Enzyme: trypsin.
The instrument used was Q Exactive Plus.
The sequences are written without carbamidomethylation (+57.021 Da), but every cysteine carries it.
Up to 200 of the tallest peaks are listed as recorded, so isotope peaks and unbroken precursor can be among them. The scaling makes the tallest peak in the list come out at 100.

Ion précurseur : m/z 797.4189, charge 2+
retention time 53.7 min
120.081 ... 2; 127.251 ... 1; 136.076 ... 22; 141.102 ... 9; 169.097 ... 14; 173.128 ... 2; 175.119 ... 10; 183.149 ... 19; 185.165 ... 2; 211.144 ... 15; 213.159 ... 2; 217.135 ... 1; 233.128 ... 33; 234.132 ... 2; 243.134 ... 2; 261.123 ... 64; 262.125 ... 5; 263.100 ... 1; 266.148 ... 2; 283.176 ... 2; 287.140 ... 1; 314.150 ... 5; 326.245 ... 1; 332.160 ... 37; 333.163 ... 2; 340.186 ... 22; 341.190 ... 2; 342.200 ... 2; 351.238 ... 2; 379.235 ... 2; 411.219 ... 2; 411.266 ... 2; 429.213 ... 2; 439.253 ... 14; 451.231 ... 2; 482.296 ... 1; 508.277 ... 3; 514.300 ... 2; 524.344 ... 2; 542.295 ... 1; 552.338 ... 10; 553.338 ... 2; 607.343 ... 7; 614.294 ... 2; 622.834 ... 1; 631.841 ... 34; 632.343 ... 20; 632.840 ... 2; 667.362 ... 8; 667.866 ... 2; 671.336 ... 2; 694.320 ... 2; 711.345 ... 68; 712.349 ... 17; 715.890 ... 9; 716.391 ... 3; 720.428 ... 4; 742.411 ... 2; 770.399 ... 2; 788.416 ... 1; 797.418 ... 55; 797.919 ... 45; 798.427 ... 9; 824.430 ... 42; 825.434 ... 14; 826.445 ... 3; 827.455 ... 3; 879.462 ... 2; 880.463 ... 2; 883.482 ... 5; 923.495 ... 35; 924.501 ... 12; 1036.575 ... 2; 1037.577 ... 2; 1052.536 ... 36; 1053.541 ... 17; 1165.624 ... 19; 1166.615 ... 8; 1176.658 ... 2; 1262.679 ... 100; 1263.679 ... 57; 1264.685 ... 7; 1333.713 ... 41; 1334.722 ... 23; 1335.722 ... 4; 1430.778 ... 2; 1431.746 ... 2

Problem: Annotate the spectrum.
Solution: 175.119 (y1 +R), 451.231 (y3 +FE), 614.294 (y4 +Y), 711.345 (y5 +P), 824.430 (y6 +L), 923.495 (y7 +V), 1052.536 (y8 +E), 1165.624 (y9 +L), 1262.679 (y10 +P), 631.841 (y10²⁺), 1333.713 (y11 +A), 667.362 (y11²⁺), 1430.778 (y12 +P), 715.890 (y12²⁺), 261.123 (b2 +YP), 332.160 (b3 +A), 429.213 (b4 +P), 542.295 (b5 +L), 671.336 (b6 +E), 770.399 (b7 +V), 883.482 (b8 +L), 287.140 (y2-NH3), 694.320 (y5-NH3), 622.834 (y10-H2O²⁺), 314.150 (b3-H2O), 233.128 (a2), 514.300 (a5), 742.411 (a7), 788.416 (precursor-H2O²⁺), 797.418 (precursor²⁺), 141.102 (int PA-CO), 169.097 (int PA), 183.149 (int PL-CO), 185.165 (int VL-CO), 211.144 (int PL), 213.159 (int VL), 243.134 (int LE), 266.148 (int PAP), 340.186 (int PLE), 342.200 (int LEV), 379.235 (int PAPL), 439.253 (int PLEV), 508.277 (int PAPLE), 552.338 (int PLEVL), 607.343 (int PAPLEV), 120.081 (imm F), 136.076 (imm Y), 234.132 (a2 M+1), 262.125 (b2 M+1), 333.163 (b3 M+1), 341.190 (int PLE M+1), 553.338 (int PLEVL M+1), 632.343 (y10²⁺ M+1), 632.840 (y10²⁺ M+2), 667.866 (y11²⁺ M+1), 712.349 (y5 M+1), 716.391 (y12²⁺ M+1), 797.919 (precursor²⁺ M+1), 798.427 (precursor²⁺ M+2), 825.434 (y6 M+1), 826.445 (y6 M+2), 924.501 (y7 M+1), 1053.541 (y8 M+1), 1263.679 (y10 M+1), 1264.685 (y10 M+2), 1334.722 (y11 M+1), 1335.722 (y11 M+2)

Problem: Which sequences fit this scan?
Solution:
1. YPAPLEVLPYFER (prob. 99%)

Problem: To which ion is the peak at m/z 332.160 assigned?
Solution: m/z 332.160, ion b3, the first 3 residues (YPA), charge 1+.

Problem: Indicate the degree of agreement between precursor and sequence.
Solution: Against the calculated m/z of 797.4192, the error is -0.4 ppm.